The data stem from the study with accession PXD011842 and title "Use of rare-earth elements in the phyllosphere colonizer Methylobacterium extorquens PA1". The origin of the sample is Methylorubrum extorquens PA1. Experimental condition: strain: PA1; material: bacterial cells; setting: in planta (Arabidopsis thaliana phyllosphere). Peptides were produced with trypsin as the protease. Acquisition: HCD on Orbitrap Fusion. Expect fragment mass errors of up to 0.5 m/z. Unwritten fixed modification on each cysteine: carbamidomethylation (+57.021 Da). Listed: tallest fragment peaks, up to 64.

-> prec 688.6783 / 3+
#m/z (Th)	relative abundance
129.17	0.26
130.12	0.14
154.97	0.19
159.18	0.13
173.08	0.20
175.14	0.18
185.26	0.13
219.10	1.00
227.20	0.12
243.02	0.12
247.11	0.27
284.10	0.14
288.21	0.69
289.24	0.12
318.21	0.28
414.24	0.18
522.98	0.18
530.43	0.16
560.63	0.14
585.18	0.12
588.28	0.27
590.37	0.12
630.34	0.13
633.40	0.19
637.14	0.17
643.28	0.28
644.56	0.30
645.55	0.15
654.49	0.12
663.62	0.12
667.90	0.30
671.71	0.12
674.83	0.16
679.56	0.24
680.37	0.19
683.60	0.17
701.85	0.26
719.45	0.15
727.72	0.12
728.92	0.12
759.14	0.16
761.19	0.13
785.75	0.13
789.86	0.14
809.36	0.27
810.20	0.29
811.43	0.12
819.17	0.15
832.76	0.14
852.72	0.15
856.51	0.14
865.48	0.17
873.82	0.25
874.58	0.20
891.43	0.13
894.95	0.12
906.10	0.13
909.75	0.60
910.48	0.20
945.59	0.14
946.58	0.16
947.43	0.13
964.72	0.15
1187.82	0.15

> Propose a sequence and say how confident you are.
M(+15.99)VAETDLTEIEVEKGDLR, near certain, 99%

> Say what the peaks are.
| m/z | ion |
|---|---|
| 175.14 | y1 |
| 288.21 | y2 |
| 588.28 | y5 |
| 701.85 | y12(2+) |
| 759.14 | y13(2+) |
| 809.36 | y14(2+) |
| 909.75 | y16(2+) |
| 247.11 | b2 |
| 318.21 | b3 |
| 219.10 | a2 |
| 945.59 | y8 or b17(2+) |

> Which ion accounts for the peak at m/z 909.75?
m/z 909.75 is assigned as y16(2+), that is, the last 16 residues (AETDLTEIEVEKGDLR), charge 2+.

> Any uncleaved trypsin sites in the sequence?
The chain stayed uncut after K14, which makes 1.